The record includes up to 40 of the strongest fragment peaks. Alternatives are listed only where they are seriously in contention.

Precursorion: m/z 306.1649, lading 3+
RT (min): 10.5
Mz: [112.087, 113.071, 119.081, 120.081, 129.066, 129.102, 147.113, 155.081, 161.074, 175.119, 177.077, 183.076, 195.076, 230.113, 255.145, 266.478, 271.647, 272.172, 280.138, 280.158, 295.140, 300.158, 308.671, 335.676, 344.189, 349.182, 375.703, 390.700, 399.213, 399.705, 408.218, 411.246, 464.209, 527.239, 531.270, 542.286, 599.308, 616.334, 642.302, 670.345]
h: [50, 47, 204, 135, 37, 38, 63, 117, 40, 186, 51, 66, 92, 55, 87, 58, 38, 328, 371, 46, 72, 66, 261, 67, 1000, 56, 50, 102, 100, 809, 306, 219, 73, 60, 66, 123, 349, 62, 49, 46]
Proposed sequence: TQAGMRPR
Confidence: high, 99%
Elemental formula: C36H65N15O11S
Intensity explained: 68%
Bonds covered: 6 of 7
Organism: Homo sapiens
Precursor neutral mass: 915.473 Da
Stretches of unproven order: M5-R6
Assigned peaks: 112.087: imm. R-NH3, 129.066: AG internal, 175.119: y1, 230.113: b2, 255.145: y2-NH3, 271.647: y4-NH3++, 272.172: y2, 280.158: y4++, 300.158: precursor-H2O+++, 308.671: y5++, 335.676: y6-NH3++, 344.189: y6++, 399.705: y7-NH3++, 408.218: y7++, 411.246: y3-NH3, 542.286: y4-NH3, 599.308: y5-NH3, 616.334: y5, 670.345: y6-NH3

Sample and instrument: Material from Homo sapiens was analysed. The sample: clinical group: histologically normal; time: adult; material: prostate; extract: basic reversed-phase peptide fractionation; method: basic reversed-phase fractionation, LTQ Orbitrap Elite; fraction: 12. For digestion, trypsin was used. How were the ions fragmented? By HCD.